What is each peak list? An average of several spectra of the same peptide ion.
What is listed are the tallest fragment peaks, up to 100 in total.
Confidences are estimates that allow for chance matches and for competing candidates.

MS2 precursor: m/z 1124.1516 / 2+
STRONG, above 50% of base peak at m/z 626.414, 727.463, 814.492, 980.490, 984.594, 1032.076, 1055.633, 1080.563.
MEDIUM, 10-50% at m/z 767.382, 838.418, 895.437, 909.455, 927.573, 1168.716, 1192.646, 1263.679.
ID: LAPQLDEAAAVLAGLSTPVLVAK
Chance of being right: 0.99
Not ruled out: none
PTMs: none
Theoretical neutral mass: 2246.2886 Da
Order not fixed by the main ion series: L1-A2, P3-E7, P18-K23
Fragment matches: y6 (626.414), y7 (727.463), b7 (767.382), y8 (814.492), b8 (838.418), b9 (909.455), y9 (927.573), b10 (980.490), y10 (984.594), y21²⁺ (1032.076), y11 (1055.633), y12 (1168.716), b12 (1192.646), b13 (1263.679)

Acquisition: Sample from Zea mays. Fragmentation by CID.